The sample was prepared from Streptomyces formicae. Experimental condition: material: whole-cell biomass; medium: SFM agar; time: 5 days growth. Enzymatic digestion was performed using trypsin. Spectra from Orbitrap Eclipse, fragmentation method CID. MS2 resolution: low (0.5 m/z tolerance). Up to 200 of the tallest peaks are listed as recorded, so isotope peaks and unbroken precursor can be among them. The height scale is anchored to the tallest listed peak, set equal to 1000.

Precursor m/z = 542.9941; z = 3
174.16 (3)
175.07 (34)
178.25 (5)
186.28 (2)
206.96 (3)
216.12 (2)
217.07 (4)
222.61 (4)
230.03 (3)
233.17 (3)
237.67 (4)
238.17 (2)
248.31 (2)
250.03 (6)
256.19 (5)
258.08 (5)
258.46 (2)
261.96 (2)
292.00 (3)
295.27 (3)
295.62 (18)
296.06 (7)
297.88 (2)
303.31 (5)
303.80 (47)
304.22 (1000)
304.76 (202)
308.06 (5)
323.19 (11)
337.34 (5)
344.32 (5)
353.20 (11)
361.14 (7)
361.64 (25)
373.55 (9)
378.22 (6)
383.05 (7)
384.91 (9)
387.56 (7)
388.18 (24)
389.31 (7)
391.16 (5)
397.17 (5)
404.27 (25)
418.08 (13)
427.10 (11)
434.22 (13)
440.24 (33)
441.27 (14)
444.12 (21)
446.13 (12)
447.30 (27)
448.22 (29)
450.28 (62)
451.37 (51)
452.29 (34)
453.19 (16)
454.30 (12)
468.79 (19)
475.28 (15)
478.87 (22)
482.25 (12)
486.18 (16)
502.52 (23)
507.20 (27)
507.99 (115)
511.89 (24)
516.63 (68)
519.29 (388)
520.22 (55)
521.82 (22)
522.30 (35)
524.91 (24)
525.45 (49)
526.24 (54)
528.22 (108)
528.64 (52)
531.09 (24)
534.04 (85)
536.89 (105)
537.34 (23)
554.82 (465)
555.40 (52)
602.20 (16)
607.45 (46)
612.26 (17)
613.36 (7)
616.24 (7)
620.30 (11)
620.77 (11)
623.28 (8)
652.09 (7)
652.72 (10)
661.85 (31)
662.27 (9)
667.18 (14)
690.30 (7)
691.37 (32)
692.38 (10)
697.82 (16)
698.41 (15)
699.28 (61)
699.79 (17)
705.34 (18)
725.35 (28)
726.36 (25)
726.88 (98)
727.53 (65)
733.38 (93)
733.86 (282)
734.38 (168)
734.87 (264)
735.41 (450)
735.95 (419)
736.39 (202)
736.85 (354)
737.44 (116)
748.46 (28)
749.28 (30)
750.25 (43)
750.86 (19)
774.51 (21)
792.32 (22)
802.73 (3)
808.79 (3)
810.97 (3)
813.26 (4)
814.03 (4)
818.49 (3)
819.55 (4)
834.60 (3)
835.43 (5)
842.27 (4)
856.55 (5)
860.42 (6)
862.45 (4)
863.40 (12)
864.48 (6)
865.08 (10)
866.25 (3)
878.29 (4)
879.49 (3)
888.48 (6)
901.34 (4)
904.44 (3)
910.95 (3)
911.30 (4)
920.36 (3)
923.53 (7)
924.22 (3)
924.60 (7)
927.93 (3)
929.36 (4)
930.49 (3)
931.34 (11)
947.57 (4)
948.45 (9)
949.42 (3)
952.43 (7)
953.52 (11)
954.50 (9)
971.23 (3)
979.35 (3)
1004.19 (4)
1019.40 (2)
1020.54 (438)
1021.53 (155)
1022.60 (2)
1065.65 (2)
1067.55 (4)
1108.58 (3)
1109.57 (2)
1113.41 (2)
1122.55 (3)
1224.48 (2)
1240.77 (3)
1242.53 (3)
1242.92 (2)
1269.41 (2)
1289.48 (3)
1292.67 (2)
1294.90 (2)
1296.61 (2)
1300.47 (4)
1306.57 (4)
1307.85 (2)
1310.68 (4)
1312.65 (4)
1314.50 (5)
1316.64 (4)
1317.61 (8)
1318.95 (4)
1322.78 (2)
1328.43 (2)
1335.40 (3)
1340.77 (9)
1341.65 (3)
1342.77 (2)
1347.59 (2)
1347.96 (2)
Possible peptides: {"(tmtpro)-VDTATIDK(tmtpro)R": "99%"}
Mods: a TMTpro tag on the N-terminus and a TMTpro tag on K8
Monoisotopic mass: 1625.9598 Da
Cleavages seen: 6 of 8
Protein: Elongation factor P (efp, A0A291Q3W2)
Location: 61-69
Species: Streptomyces formicae
Observed mass: 1625.960 Da
Residues whose order the peaks leave open: T3-A4, I6-D7
Peak labels: y1+ at 175.07; y2++ at 304.22; b1+ at 404.27; b2+ at 519.29; b2+ iso1 at 520.22; precursor-H2O+++ at 536.89; y7++ at 554.82; y2+ at 607.45; b4+ at 691.37; b4+ iso1 at 692.38; b8++ at 726.88; b5-H2O+ at 774.51; b5+ at 792.32; b7+ at 1020.54; b7+ iso1 at 1021.53